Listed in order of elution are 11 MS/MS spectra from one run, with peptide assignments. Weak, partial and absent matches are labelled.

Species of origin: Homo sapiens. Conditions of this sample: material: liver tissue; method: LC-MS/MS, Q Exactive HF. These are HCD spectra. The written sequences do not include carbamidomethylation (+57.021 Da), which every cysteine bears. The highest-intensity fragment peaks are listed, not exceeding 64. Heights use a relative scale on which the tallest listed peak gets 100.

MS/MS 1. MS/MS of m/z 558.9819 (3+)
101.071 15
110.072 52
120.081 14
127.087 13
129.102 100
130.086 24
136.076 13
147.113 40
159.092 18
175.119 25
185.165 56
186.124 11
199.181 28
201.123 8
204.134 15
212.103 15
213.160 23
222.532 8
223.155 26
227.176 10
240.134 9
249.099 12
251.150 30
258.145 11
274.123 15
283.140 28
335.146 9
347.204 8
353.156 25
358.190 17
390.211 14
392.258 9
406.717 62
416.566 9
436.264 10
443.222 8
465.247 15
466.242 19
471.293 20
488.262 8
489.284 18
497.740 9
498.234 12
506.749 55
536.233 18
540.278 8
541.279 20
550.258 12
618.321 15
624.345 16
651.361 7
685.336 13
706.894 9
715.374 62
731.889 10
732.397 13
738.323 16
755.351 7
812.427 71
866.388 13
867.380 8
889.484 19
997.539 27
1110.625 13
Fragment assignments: {"y1": 175.119, "y3": 390.211, "y4": 489.284, "y5": 618.321, "y6": 715.374, "y6^2": 358.190, "y7": 812.427, "y7^2": 406.717, "y9": 997.539, "y10": 1110.625, "y11^2": 624.345, "y13^2": 731.889, "y13^3": 488.262, "b2": 213.160, "a2": 185.165, "SQH-H2O internal": 335.146, "SQH internal": 353.156, "HLGK internal": 436.264, "LSQH internal": 466.242, "imm Q": 101.071, "imm H": 110.072, "y13^2 isotope": 732.397}
Candidates, best first:
1) VLSQHLGKPPEVTNR | confident, 99%
Protein match: Coatomer subunit epsilon (COPE, O14579)
Protein's organism: Homo sapiens

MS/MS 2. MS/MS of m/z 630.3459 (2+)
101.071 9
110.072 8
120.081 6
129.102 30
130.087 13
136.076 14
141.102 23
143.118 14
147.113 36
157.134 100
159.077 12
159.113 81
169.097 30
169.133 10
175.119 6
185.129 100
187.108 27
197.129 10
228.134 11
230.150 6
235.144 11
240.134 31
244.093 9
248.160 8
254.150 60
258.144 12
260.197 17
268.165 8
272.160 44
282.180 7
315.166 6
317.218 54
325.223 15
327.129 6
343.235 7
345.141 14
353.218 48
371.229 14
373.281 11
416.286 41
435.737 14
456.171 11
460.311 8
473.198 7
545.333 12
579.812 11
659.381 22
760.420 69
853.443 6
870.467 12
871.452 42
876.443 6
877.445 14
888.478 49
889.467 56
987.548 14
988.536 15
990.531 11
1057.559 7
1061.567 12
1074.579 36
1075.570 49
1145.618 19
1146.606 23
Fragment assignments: {"y1": 147.113, "y2": 260.197, "y3": 317.218, "y4": 416.286, "y5": 545.333, "y7": 760.420, "y8": 889.467, "y9": 988.536, "y10": 1075.570, "y11": 1146.606, "b2": 185.129, "b3": 272.160, "b4": 371.229, "y1-H2O": 129.102, "y1-NH3": 130.087, "y8-H2O": 871.452, "y10-H2O": 1057.559, "b3-H2O": 254.150, "b4-H2O": 353.218, "a2": 157.134, "a4": 343.235, "AS internal": 159.077, "SV-CO internal": 159.113, "SV-H2O internal": 169.097, "SV internal": 187.108, "ASV-H2O internal": 240.134, "NE internal": 244.093, "ASV internal": 258.144, "Q[Deamidated]TN-H2O internal": 327.129, "Q[Deamidated]TN internal": 345.141}
Candidates, best first:
1) IASVQ[Deamidated]TNEVGLK | tentative, 55%
2) IASVQTNEVGLK via the M+1 peak | tentative, 45%
Protein match: Carbamoyl-phosphate synthase [ammonia], mitochondrial (CPS1, P31327)
Protein's organism: Homo sapiens

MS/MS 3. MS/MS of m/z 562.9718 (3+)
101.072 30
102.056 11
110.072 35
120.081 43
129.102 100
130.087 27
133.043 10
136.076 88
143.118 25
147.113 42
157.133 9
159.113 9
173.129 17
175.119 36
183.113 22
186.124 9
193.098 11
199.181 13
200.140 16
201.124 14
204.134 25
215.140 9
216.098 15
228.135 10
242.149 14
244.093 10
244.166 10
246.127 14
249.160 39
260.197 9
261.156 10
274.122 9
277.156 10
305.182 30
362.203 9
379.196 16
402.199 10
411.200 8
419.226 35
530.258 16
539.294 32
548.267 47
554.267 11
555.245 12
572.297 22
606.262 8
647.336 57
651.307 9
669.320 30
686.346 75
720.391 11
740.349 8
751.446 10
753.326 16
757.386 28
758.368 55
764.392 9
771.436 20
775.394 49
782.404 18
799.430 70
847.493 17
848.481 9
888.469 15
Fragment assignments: {"y1": 147.113, "y2": 204.134, "y3": 305.182, "y4": 419.226, "y5": 548.267, "y6": 647.336, "y7": 775.394, "b6": 686.346, "b7": 799.430, "y1-H2O": 129.102, "y1-NH3": 130.087, "y2-H2O": 186.124, "y4-NH3": 402.199, "y5-H2O": 530.258, "y7-H2O": 757.386, "y7-NH3": 758.368, "y7-H2O^2": 379.196, "b6-NH3": 669.320, "b7-NH3": 782.404, "a7": 771.436, "NL-CO internal": 200.140, "NT internal": 216.098, "NL internal": 228.135, "LQ internal": 242.149, "EN internal": 244.093, "imm Q": 101.072, "imm E": 102.056}
Candidates, best first:
1) KVNTENLLQVENTGK | confident, 99%
Protein match: Phenazine biosynthesis-like domain-containing protein (PBLD, P30039)
Protein's organism: Homo sapiens

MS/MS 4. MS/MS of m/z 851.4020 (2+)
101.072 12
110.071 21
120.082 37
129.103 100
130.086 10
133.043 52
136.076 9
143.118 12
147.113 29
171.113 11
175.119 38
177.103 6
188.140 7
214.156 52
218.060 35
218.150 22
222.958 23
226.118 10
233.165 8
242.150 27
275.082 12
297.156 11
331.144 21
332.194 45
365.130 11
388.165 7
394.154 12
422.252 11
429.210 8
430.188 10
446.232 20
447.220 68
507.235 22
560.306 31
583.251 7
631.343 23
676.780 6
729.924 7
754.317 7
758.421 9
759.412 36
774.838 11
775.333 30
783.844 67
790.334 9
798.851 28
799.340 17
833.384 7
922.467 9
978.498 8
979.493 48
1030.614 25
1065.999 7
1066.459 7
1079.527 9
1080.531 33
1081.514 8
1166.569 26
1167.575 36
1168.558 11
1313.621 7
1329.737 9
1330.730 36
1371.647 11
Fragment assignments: {"y1": 147.113, "y2": 218.150, "y3": 332.194, "y4": 447.220, "y5": 560.306, "y6": 631.343, "y8": 759.412, "y9": 922.467, "y10": 979.493, "y11": 1080.531, "y12": 1167.575, "y14": 1371.647, "b2": 171.113, "b3": 331.144, "b4": 388.165, "y1-H2O": 129.103, "y1-NH3": 130.086, "y4-H2O": 429.210, "y4-NH3": 430.188, "a2": 143.118, "GCG internal": 275.082, "CGF internal": 365.130, "imm F": 120.082, "imm C(cam)": 133.043, "imm Y": 136.076}
Candidates, best first:
1) LGCGFSTGYGAAIN[Deamidated]NAK | fairly confident, 95%
Protein match: All-trans-retinol dehydrogenase [NAD(+)] ADH4 (ADH4, P08319)
Protein's organism: Homo sapiens

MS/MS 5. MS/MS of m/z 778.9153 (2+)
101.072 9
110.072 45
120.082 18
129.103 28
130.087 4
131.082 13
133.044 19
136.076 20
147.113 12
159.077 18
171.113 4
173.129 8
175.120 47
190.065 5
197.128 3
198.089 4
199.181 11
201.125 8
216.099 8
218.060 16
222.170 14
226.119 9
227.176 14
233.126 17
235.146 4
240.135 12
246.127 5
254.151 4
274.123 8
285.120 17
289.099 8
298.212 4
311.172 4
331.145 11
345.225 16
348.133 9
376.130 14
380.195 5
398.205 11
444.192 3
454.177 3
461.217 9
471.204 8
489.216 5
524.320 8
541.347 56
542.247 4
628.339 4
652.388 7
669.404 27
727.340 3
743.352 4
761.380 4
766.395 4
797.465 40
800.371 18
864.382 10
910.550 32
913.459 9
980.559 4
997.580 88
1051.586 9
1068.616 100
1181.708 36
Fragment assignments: {"y1": 175.120, "y3": 345.225, "y5": 541.347, "y6": 669.404, "y7": 797.465, "y8": 910.550, "y9": 997.580, "y10": 1068.616, "y11": 1181.708, "b2": 159.077, "b3": 216.099, "b4": 376.130, "b5": 489.216, "y5-NH3": 524.320, "y9-NH3": 980.559, "y10-NH3": 1051.586, "b3-H2O": 198.089, "b5-H2O": 471.204, "b6-H2O": 542.247, "a2": 131.082, "a4": 348.133, "a5": 461.217, "GI internal": 171.113, "SL-CO internal": 173.129, "GC-CO internal": 190.065, "PV internal": 197.128, "SL internal": 201.125, "GC internal": 218.060, "QP internal": 226.119, "CL-CO internal": 246.127, "PVG internal": 254.151, "CL internal": 274.123, "AGC internal": 289.099, "GCL internal": 331.145, "imm Q": 101.072, "imm C(cam)": 133.044}
Candidates, best first:
1) SAGCLASLQQPVGIR | confident, 99%
Protein match: DNA-dependent protein kinase catalytic subunit (PRKDC, P78527)
Protein's organism: Homo sapiens

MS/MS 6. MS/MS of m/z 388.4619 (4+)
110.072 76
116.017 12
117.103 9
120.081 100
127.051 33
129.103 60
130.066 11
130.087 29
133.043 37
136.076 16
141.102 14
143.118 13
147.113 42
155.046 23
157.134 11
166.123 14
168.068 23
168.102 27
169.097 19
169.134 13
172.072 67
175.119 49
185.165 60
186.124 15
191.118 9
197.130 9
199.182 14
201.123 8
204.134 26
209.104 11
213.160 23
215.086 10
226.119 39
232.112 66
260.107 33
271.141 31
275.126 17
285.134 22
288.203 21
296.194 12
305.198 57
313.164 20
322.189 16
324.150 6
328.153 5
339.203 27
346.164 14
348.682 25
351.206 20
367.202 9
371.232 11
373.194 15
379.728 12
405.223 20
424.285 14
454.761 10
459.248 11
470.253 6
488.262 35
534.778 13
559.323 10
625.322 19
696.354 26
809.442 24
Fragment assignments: {"y1": 147.113, "y2": 204.134, "y3": 351.206, "y4": 488.262, "y5": 625.322, "y5^2": 313.164, "y6": 696.354, "y6^2": 348.682, "y7": 809.442, "y7^2": 405.223, "y8^2": 454.761, "y9^2": 534.778, "b2": 172.072, "b3": 271.141, "y1-H2O": 129.103, "y1-NH3": 130.087, "y2-H2O": 186.124, "y4-H2O": 470.253, "b2-NH3": 155.046, "b4-NH3": 367.202, "LAH internal": 322.189, "AHH internal": 346.164, "LVC internal": 373.194, "LAHH internal": 459.248, "imm H": 110.072, "imm F": 120.081, "imm C(cam)": 133.043}
Candidates, best first:
1) GNVLVCVLAHHFGK | confident, 99%
Protein match: Hemoglobin subunit beta (HBB, P68871)
Protein's organism: Homo sapiens

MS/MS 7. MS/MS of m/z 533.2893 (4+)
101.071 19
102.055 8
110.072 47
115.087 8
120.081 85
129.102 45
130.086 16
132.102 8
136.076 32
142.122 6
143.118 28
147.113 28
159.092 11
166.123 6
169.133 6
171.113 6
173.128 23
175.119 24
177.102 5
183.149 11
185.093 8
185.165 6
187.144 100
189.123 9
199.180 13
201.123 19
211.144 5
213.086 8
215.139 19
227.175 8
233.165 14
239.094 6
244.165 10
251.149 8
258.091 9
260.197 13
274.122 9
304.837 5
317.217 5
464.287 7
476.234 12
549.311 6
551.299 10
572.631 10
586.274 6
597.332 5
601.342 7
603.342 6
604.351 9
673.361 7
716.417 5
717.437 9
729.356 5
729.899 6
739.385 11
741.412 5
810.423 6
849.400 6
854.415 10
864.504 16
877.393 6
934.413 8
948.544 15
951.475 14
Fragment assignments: {"y1": 147.113, "y2": 260.197, "y3": 317.217, "y4": 464.287, "y5": 601.342, "y5^3": 201.123, "y8": 948.544, "y11^2": 673.361, "y12^2": 729.899, "y14^3": 572.631, "b2": 215.139, "y1-H2O": 129.102, "y1-NH3": 130.086, "a2": 187.144, "GL-CO internal": 143.118, "GL internal": 171.113, "LP-CO internal": 183.149, "SP internal": 185.093, "LL-CO internal": 199.180, "LP internal": 211.144, "LL internal": 227.175, "LH internal": 251.149, "PC internal": 258.091, "CL internal": 274.122, "imm H": 110.072, "imm F": 120.081}
Candidates, best first:
1) TLLSPCLHM[Oxidation]LPHLHFGLK | confident, 99%
Protein match: Lysine--tRNA ligase (KARS1, Q15046)
Protein's organism: Homo sapiens

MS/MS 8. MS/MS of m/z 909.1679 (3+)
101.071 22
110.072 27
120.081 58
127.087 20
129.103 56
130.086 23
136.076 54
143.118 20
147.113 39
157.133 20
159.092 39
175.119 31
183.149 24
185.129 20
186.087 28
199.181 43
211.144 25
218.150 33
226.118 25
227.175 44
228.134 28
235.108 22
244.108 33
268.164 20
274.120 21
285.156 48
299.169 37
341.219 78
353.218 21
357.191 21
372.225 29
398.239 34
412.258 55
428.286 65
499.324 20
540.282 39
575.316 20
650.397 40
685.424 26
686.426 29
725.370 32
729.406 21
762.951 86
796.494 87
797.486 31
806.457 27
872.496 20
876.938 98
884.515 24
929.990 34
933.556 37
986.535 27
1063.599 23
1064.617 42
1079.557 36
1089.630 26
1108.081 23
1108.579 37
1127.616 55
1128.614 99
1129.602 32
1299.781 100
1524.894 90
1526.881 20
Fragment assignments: {"y1": 147.113, "y2": 218.150, "y4": 428.286, "y5": 499.324, "y8": 796.494, "y9": 933.556, "y11": 1089.630, "y13": 1299.781, "y13^2": 650.397, "y16": 1524.894, "y16^2": 762.951, "y17^2": 806.457, "y19^2": 929.990, "y20^2": 986.535, "y21^2": 1079.557, "y22^2": 1108.081, "b2": 227.175, "b3": 341.219, "b4": 412.258, "y1-H2O": 129.103, "y1-NH3": 130.086, "a2": 199.181, "LA-CO internal": 157.133, "PI-CO internal": 183.149, "LA internal": 185.129, "NA internal": 186.087, "PI internal": 211.144, "PGA internal": 226.118, "LN internal": 228.134, "GW internal": 244.108, "PIG internal": 268.164, "LC internal": 274.120, "NAV internal": 285.156, "LNA internal": 299.169, "APLA internal": 353.218, "GWL internal": 357.191, "LNAV internal": 398.239, "imm H": 110.072, "imm W": 159.092, "y22^2 isotope": 1108.579}
Candidates, best first:
1) LLNAVGWLCSSPGAPIGVHPSLAPLAK | confident, 99%
Protein match: TRPM8 channel-associated factor 1 (TCAF1, Q9Y4C2)
Protein's organism: Homo sapiens

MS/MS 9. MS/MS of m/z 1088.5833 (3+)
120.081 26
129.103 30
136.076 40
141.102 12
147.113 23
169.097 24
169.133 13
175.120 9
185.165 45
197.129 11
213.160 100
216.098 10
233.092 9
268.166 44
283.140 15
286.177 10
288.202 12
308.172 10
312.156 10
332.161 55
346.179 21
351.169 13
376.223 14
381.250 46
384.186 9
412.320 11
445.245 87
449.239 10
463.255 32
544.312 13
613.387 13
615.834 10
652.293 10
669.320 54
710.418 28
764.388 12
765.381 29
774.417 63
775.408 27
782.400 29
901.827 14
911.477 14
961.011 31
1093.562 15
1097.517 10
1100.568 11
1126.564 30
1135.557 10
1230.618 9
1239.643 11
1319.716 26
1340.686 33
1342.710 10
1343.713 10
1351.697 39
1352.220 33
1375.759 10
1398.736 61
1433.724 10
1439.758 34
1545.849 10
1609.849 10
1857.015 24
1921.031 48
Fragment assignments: {"y1": 147.113, "y3": 351.169, "y7": 774.417, "y8": 911.477, "y10": 1126.564, "y11": 1239.643, "y12": 1340.686, "y13": 1439.758, "y15": 1609.849, "y18": 1921.031, "y18^2": 961.011, "y26^2": 1351.697, "b2": 213.160, "b3": 376.223, "b4": 463.255, "b12": 1230.618, "b13": 1343.713, "y1-H2O": 129.103, "y7-CH4SO": 710.418, "y13-CH4SO": 1375.759, "y18-CH4SO": 1857.015, "y26-CH4SO^2": 1319.716, "b4-H2O": 445.245, "b5-H2O": 544.312, "b26-NH3^2": 1342.710, "b27-H2O^2": 1398.736, "a2": 185.165, "PA-CO internal": 141.102, "PA internal": 169.097, "VP-CO internal": 169.133, "VP internal": 197.129, "NT internal": 216.098, "VPA internal": 268.166, "PAN internal": 283.140, "PVD internal": 312.156, "PANT internal": 384.186, "imm Y": 136.076}
Candidates, best first:
1) VLYSVPANTGLDLPVDAVVTLSQHPNIVGM[Oxidation]K | confident, 99%
Protein match: 4-hydroxy-2-oxoglutarate aldolase, mitochondrial (HOGA1, Q86XE5)
Protein's organism: Homo sapiens

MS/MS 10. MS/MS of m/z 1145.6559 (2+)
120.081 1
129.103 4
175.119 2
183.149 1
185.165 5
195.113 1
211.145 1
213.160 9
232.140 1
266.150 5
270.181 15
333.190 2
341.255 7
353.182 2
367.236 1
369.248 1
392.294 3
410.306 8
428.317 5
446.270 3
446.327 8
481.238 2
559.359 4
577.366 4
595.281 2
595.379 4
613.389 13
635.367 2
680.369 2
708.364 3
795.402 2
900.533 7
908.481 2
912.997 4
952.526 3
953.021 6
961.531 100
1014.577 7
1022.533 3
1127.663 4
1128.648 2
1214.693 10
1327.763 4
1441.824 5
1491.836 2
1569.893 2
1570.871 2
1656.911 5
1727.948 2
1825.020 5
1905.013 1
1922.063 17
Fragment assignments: {"y1": 175.119, "y2": 232.140, "y3": 333.190, "y4": 446.270, "y5": 559.359, "y8": 900.533, "y9": 1014.577, "y10": 1127.663, "y11": 1214.693, "y12": 1327.763, "y13": 1441.824, "y14": 1569.893, "y15": 1656.911, "y16": 1727.948, "y17": 1825.020, "y17^2": 912.997, "y18": 1922.063, "y18^2": 961.531, "b2": 213.160, "b3": 270.181, "b4": 369.248, "y18-NH3": 1905.013, "y18-H2O^2": 952.526, "y18-NH3^2": 953.021, "a2": 185.165, "a4": 341.255, "PP internal": 195.113, "PPA internal": 266.150, "PPAS internal": 353.182, "PPASQ internal": 481.238, "PPASQN internal": 595.281}
Candidates, best first:
1) IVGVPPASQNLSINPMLLLTGR | confident, 99%
Protein match: All-trans-retinol dehydrogenase [NAD(+)] ADH1B (ADH1B, P00325)
Protein's organism: Homo sapiens

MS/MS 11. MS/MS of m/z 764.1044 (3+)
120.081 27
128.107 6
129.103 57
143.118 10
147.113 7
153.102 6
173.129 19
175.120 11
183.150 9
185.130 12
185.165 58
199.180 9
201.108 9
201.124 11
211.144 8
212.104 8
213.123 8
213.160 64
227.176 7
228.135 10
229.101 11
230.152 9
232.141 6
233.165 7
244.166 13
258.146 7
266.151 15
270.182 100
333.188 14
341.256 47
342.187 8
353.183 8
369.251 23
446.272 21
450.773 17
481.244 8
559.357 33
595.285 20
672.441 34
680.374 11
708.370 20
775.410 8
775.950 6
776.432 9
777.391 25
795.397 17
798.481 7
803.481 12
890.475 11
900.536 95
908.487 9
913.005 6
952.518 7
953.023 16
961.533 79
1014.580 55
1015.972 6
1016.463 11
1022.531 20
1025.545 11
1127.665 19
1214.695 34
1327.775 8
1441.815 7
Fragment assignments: {"y1": 175.120, "y2": 232.141, "y3": 333.188, "y4": 446.272, "y5": 559.357, "y6": 672.441, "y7": 803.481, "y8": 900.536, "y8^2": 450.773, "y9": 1014.580, "y10": 1127.665, "y11": 1214.695, "y12": 1327.775, "y13": 1441.815, "y17^2": 913.005, "y18^2": 961.533, "b2": 213.160, "b3": 270.182, "b4": 369.251, "y14-H2O^2": 776.432, "y18-NH3^2": 953.023, "a2": 185.165, "a4": 341.256, "LS-CO internal": 173.129, "LL-CO internal": 199.180, "LS internal": 201.124, "NP internal": 212.104, "LL internal": 227.176, "NL internal": 228.135, "PM internal": 229.101, "PPA internal": 266.151, "PML internal": 342.187, "PPAS internal": 353.183, "PPASQ internal": 481.244, "PPASQN internal": 595.285}
Candidates, best first:
1) IVGVPPASQNLSINPMLLLTGR | confident, 99%
Protein match: All-trans-retinol dehydrogenase [NAD(+)] ADH1B (ADH1B, P00325)
Protein's organism: Homo sapiens